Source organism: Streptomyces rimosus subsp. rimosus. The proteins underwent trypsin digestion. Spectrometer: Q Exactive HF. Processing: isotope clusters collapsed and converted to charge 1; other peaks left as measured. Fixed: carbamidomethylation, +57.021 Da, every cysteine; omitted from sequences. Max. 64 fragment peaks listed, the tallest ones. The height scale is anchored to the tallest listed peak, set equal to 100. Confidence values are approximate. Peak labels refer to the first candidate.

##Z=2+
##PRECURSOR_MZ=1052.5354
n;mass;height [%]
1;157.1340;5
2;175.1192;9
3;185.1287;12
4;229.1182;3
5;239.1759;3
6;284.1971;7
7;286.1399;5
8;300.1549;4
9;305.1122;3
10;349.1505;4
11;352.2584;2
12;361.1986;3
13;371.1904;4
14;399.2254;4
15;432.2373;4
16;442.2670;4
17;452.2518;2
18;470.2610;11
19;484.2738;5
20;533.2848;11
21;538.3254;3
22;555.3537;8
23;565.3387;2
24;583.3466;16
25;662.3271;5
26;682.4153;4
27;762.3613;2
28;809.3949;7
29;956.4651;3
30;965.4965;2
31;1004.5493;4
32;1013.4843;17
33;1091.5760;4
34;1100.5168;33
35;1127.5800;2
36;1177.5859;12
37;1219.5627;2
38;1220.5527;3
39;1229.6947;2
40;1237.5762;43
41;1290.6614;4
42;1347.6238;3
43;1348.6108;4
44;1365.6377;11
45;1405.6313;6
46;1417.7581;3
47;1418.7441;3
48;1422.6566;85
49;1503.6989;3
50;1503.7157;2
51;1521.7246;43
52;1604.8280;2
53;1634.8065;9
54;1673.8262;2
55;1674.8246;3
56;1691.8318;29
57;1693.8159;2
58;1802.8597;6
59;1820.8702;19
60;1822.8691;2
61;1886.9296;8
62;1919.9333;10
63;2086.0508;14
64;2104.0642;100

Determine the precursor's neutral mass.
Computed: 2103.056 Da. Method: (m/z − 1.00728) × 2.

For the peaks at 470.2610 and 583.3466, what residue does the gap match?
gap=113.0856; residue=leucine or isoleucine (L/I); residue mass=113.0841

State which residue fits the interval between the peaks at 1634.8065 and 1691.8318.
The peaks are 57.0253 apart, matching glycine (G) with residue mass 57.0215.

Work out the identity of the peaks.
175.1192 y1, 361.1986 y2, 432.2373 y3, 533.2848 y4, 662.3271 y5, 809.3949 y6, 956.4651 y7, 1013.4843 y8, 1100.5168 y9, 1237.5762 y10, 1365.6377 y11, 1422.6566 y12, 1521.7246 y13, 1634.8065 y14, 1691.8318 y15, 1820.8702 y16, 1919.9333 y17, 185.1287 b2, 284.1971 b3, 470.2610 b5, 583.3466 b6, 682.4153 b7, 1004.5493 b10, 1091.5760 b11, 1219.5627 y10-H2O, 1220.5527 y10-NH3, 1347.6238 y11-H2O, 1348.6108 y11-NH3, 1405.6313 y12-NH3, 1503.7157 y13-H2O, 1673.8262 y15-H2O, 1802.8597 y16-H2O, 452.2518 b5-H2O, 565.3387 b6-H2O, 157.1340 a2, 442.2670 a5, 555.3537 a6, 2104.0642 precursor, 229.1182 internal VE, 286.1399 internal VEG, 300.1549 internal EGL, 399.2254 internal LVEG, 1674.8246 y15-H2O isotope

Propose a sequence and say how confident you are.
ALVEGLVGQHSGFFETAWR (very high, 99%)

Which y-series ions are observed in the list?
y1, y2, y3, y4, y5, y6, y7, y8, y9, y10, y11, y12, y13, y14, y15, y16 and y17.